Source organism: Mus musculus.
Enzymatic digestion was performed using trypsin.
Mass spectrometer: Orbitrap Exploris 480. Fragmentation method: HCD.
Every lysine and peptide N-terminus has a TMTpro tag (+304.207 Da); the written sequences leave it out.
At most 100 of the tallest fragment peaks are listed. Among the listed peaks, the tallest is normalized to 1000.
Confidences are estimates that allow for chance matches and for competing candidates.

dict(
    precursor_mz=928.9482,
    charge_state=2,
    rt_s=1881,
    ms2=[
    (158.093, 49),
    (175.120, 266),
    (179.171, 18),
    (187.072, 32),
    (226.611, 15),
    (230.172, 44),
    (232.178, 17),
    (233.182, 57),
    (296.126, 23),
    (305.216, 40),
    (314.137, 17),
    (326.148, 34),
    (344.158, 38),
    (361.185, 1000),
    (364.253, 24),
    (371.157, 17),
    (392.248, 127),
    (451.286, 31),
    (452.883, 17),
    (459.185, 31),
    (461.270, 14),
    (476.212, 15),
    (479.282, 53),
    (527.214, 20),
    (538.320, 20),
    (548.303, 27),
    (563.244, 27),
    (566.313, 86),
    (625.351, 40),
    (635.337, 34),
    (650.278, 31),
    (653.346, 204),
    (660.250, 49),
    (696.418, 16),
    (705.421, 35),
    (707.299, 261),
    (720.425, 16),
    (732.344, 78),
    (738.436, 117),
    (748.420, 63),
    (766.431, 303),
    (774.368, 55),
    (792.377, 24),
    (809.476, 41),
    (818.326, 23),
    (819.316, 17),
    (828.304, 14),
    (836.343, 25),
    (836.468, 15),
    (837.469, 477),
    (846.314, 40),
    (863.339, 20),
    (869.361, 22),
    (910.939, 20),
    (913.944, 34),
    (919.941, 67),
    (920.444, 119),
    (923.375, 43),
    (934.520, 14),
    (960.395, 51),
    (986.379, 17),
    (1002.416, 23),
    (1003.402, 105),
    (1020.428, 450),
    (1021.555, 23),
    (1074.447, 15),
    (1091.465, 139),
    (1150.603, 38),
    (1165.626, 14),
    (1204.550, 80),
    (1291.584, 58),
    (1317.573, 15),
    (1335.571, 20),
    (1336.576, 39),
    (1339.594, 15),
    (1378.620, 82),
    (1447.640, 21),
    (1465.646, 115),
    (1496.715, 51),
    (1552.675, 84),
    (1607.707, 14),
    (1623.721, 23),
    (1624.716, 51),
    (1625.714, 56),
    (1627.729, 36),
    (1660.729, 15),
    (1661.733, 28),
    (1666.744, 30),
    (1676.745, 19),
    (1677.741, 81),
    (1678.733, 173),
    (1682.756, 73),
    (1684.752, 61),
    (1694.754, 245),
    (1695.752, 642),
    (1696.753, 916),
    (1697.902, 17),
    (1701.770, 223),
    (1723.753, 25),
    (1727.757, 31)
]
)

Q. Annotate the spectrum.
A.
361.19	y3
837.47	b6
1020.43	y10
766.43	b5
175.12	y1
707.30	y7
653.35	b4
1091.47	y11
392.25	b1
920.44	prec-H2O 2+ 13C
738.44	a5
1465.65	y15
1003.40	y10-NH3
566.31	b3
1378.62	y14
1204.55	y12
919.94	prec-H2O 2+
748.42	b5-H2O
1291.58	y13
479.28	b2
1496.72	b13
158.09	y1-NH3
923.38	y9
809.48	a6
305.22	cleaved tag
625.35	a4
344.16	y3-NH3
1150.60	b9
635.34	b4-H2O
187.07	int EG
451.29	a2
459.19	y4-NH3
650.28	y6
548.30	b3-H2O
563.24	y5
836.34	y8
364.25	a1
818.33	y8-H2O
296.13	int PSE-H2O
1021.56	b8
1002.42	y10-H2O
1447.64	y15-H2O
538.32	a3
819.32	y8-NH3
314.14	int PSE
371.16	int PSEG
476.21	y4
1074.45	y11-NH3
461.27	b2-H2O
934.52	b7

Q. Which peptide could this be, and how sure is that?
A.
#1 SSSSLAPSEGSSDGER - 99%